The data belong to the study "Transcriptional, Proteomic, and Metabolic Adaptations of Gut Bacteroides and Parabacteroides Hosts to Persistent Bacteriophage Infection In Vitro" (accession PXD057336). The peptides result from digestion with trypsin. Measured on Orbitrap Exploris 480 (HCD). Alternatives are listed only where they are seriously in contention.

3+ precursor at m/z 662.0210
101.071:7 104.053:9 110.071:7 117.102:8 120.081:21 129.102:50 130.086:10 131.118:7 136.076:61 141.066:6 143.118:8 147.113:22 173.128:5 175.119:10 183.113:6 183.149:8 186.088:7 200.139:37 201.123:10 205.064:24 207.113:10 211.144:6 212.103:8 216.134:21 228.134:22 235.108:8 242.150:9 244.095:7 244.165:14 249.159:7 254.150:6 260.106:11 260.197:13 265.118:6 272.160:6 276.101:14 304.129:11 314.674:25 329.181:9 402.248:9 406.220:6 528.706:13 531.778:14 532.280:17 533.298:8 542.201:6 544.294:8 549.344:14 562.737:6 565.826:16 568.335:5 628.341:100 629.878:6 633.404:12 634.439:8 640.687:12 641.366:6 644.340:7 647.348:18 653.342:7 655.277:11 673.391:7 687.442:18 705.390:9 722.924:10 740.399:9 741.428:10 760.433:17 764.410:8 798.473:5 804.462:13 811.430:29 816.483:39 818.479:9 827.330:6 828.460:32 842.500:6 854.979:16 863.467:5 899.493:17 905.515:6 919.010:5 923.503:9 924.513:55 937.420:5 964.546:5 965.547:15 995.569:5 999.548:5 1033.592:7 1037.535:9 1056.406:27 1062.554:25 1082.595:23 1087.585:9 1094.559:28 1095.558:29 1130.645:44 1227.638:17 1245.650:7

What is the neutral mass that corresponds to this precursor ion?
Subtract 1.00728 from the m/z and multiply the result by 3: 1983.041 Da.

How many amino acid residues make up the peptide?
The peptide is 18 residues long.

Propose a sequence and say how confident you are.
M(+15.99)GATYVSKPGETLPIYLK (99%)

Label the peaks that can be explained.
* 104.05 = imm. M
* 129.10 = y1-18
* 130.09 = y1-17
* 136.08 = imm. Y
* 141.07 = b2-64
* 147.11 = y1
* 205.06 = b2
* 212.10 = b3-64
* 260.20 = y2
* 276.10 = b3
* 565.83 = y10^2
* 629.88 = y11^2
* 640.69 = precursor-64^3
* 673.39 = y12^2
* 722.92 = y13^2
* 804.46 = y14^2
* 854.98 = y15^2
* 919.01 = y17^2
* 1033.59 = y9
* 1130.65 = y10
Probable second peptide in the scan: KLSPENAAIYASLPEGVAR, charge 3, m/z 662.69; its peaks: y1 175.12, y4 402.25, y6 628.34, b7 740.40, y7 741.43, b8 811.43, y8 828.46, y9 899.49, b9 924.51, y10 1062.55, b12 1245.65